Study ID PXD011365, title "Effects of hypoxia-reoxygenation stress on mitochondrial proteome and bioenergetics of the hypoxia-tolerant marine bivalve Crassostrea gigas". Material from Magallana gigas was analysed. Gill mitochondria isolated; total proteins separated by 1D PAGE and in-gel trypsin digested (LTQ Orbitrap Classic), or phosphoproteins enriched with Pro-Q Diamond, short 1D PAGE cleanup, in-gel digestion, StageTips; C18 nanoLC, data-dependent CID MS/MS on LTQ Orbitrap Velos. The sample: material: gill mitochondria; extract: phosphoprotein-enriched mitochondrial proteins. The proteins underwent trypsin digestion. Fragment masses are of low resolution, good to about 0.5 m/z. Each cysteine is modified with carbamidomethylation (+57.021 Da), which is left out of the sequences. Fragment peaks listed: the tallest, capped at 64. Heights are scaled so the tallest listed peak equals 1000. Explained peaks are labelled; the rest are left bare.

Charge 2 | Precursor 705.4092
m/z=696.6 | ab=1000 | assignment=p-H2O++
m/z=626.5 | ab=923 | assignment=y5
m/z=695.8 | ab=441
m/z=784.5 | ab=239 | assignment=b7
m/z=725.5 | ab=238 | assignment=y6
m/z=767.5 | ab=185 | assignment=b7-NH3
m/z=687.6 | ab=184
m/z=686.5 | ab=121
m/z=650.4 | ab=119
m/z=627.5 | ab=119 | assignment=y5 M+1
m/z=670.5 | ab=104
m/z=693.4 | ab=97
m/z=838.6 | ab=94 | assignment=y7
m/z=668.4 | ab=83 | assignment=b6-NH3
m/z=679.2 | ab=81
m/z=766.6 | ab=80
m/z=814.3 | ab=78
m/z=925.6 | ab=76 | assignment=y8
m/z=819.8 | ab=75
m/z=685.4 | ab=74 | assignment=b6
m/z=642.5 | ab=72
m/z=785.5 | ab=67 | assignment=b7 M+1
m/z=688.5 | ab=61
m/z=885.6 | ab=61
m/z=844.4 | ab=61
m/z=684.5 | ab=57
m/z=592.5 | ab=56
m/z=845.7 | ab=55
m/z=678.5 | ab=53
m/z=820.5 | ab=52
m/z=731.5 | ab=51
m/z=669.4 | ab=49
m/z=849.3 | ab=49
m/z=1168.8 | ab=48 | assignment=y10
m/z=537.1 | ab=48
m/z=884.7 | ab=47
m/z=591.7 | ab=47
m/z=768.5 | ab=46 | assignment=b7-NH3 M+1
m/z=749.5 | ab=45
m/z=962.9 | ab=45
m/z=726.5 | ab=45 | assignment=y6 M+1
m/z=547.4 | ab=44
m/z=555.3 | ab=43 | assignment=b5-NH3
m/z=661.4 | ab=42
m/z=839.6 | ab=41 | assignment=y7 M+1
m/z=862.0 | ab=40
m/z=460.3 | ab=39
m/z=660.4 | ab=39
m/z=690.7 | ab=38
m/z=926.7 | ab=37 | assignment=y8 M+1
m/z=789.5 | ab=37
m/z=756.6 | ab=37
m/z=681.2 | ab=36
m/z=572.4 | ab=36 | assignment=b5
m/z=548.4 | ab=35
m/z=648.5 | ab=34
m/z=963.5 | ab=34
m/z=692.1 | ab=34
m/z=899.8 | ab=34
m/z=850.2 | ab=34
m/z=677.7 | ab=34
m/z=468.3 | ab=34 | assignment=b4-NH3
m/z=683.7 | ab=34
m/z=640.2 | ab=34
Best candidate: QLDQSLVPLLQR
Confidence: probable
Modifications: none | Chemical formula: C62H108N18O19 | Calculated monoisotopic mass: 1408.8038 Da | Precursor error: +0.0 ppm | Backbone bonds with an ion: 5 of 11 | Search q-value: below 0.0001 | Precursor neutral mass: 1408.804 Da | Stretches of unproven order: Q1-L2, D3-Q4, P8-R12